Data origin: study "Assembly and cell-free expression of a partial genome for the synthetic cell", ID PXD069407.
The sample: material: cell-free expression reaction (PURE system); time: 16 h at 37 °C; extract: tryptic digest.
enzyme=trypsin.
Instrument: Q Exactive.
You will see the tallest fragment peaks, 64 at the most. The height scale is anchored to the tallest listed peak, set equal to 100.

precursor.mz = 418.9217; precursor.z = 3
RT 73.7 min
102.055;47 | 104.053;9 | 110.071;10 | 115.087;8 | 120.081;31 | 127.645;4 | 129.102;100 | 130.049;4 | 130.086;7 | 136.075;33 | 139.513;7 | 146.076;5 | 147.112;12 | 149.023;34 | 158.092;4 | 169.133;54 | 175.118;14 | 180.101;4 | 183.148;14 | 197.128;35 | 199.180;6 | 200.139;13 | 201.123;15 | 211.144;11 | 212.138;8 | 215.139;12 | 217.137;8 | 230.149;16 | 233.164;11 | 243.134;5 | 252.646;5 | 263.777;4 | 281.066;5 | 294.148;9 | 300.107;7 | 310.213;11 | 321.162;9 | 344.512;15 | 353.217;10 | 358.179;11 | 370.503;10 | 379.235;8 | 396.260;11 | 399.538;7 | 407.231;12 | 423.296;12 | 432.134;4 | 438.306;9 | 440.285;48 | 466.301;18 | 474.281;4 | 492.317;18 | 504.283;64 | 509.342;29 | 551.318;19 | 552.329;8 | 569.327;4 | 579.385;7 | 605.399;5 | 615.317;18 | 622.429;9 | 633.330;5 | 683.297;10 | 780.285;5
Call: AKPVLLEPIM[+15.9949]K
Posterior probability: 0.99
Chemical formula: C58H103N13O15S; Theoretical neutral mass: 1253.7417 Da; Error: +1.2 ppm; Matched intensity: 51%; Backbone bonds with an ion: 8 of 10; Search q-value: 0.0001; Protein match: Elongation factor G (fusA, P0A6N0); Position in protein: 608-618; Stretches of unproven order: A1-K2, P3-V4
Fragment assignments: 102.06 (imm. E) | 104.05 (imm. M) | 129.10 (y1-H2O) | 130.09 (y1-NH3) | 147.11 (y1) | 200.14 (b2) | 230.15 (y2-CH4SO) | 252.65 (y4²⁺) | 294.15 (y2) | 310.21 (internal PVL) | 358.18 (internal PIM[+15.9949]) | 379.24 (b4-NH3) | 396.26 (b4) | 407.23 (y3) | 423.30 (internal PVLL) | 438.31 (internal KPVL) | 440.29 (y4-CH4SO) | 492.32 (b5-NH3) | 504.28 (y4) | 509.34 (b5) | 569.33 (y5-CH4SO) | 605.40 (b6-NH3) | 615.32 (y5-H2O) | 622.43 (b6) | 633.33 (y5)